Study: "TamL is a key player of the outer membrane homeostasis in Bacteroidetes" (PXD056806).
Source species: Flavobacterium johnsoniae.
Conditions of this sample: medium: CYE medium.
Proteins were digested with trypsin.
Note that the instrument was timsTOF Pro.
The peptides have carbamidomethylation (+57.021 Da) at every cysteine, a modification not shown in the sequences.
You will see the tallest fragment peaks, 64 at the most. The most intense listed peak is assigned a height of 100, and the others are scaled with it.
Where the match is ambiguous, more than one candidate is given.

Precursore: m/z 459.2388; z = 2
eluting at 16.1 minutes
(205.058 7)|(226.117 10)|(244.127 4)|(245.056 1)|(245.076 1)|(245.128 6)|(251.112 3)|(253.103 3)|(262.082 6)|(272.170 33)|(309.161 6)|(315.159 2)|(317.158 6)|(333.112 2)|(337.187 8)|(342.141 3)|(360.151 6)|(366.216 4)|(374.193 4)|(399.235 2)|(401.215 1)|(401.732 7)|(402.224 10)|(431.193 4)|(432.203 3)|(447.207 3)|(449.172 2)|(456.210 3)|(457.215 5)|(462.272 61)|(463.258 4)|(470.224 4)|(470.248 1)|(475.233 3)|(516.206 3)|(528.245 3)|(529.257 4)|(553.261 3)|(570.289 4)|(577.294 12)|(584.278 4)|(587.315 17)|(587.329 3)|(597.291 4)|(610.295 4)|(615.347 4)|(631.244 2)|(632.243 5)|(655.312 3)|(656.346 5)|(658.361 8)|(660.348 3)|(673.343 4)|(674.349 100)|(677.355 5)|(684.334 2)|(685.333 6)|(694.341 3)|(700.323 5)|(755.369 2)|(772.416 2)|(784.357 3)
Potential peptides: {"DKPDPFAK": "secure"}
Modified residues: none | Chemical formula: C42H64N10O13 | Calculated monoisotopic mass: 916.4654 Da | Mass error: -2.6 ppm | From protein: Pyrrolo-quinoline quinone repeat domain-containing protein (Fjoh_0237, A5FNF3) | Location: 429-436 | Species: Flavobacterium johnsoniae
Peak assignments: y6 at 674.349, y4 at 462.272, y5 at 577.294, b2-18 at 226.117, y7(2+) at 401.732, int(PF) at 245.128, b6 at 700.323, y6-18 at 656.346, int(DPFA) at 431.193, b2 at 244.127, b5 at 553.261, int(PDPFA) at 528.245, b4 at 456.210